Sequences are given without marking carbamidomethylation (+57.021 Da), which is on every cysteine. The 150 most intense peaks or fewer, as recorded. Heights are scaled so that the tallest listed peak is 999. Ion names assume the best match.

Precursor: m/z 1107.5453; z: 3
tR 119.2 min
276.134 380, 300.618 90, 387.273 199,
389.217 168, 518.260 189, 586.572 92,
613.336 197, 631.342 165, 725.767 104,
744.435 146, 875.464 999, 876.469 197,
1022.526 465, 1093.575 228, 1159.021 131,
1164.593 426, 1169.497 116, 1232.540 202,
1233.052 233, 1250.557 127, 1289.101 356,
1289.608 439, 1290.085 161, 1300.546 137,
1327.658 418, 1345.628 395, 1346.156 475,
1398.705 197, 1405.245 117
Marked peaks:
| m/z | ion |
|---|---|
| 276.13 | int(FQ) |
| 387.27 | y3 |
| 389.22 | int(IFQ) |
| 518.26 | b4 |
| 613.34 | b5-H2O |
| 631.34 | b5 |
| 744.44 | b6 |
| 875.46 | y7 |
| 876.47 | y7 13C |
| 1022.53 | y8 |
| 1093.58 | y9 |
| 1159.02 | y19 2+ |
| 1164.59 | b9 |
| 1232.54 | y20 2+ |
| 1233.05 | y20 2+ 13C |
| 1289.10 | y21 2+ |
| 1289.61 | y21 2+ 13C |
| 1327.66 | y11 |
| 1345.63 | y22 2+ |
| 1398.71 | y12 |
Candidate peptides:
  EIFQLLLFCQDEEEKAYAAFPEFDLVR, 0.90
PTMs: only the fixed ones
Formula: C154H226N34O46S
Explained intensity: 81%
Bond coverage: 12 of 26
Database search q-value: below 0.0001
Protein's organism: Bacillus subtilis
Neutral mass: 3319.614 Da
Stretches of unproven order: E1-Q4, Q10-K15, Y17-A18, P21-D24, L25-R27

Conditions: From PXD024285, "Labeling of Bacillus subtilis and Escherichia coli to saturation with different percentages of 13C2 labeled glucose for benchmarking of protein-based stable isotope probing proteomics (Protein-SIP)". Species in the dataset: Escherichia coli and Bacillus subtilis subsp. subtilis 6051-HGW. The sample: strain: ATCC 6051; material: cells; medium: Bacillus minimal medium with glucose; treatment: glucose-2-13C labeling; dose: 0% 13C2 glucose (natural abundance). Proteins were digested with trypsin. Instrument: Q Exactive Plus, HCD.